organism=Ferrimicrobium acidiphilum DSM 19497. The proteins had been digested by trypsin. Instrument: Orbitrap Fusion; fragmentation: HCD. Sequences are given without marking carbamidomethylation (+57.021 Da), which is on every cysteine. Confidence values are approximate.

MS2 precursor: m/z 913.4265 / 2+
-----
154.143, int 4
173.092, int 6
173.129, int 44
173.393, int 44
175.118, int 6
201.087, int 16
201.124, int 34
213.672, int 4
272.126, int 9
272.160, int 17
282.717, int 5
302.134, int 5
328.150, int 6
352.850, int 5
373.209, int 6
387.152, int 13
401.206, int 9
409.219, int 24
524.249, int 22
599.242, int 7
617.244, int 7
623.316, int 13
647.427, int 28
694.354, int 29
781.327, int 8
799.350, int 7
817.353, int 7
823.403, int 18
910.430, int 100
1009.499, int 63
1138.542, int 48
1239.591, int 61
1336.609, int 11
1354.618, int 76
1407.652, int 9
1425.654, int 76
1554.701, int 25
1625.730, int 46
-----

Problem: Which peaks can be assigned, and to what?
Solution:
173.092 int. AE-CO
173.129 a2
175.118 y1
201.087 int. AE
201.124 b2
272.126 int. AEA
272.160 b3
373.209 a4
387.152 int. AEAD
401.206 b4
409.219 y3
524.249 y4
623.316 y5
694.354 y6
799.350 b8-H2O
817.353 b8
823.403 y7
910.430 y8
1009.499 y9
1138.542 y10
1239.591 y11
1336.609 y12-H2O
1354.618 y12
1407.652 y13-H2O
1425.654 y13
1554.701 y14
1625.730 y15

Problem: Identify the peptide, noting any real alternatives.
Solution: TVAEADTEVSEAVDYAR (confident, 99%)

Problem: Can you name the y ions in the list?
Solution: y1, y3, y4, y5, y6, y7, y8, y9, y10, y11, y12, y13, y14 and y15.

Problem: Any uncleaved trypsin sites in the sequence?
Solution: No missed cleavages.

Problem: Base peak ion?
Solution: You are looking at y8 at m/z 910.430, which corresponds to the last 8 residues (SEAVDYAR), charge 1+.

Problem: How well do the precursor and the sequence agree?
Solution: Calc. m/z 913.4262, error +0.4 ppm.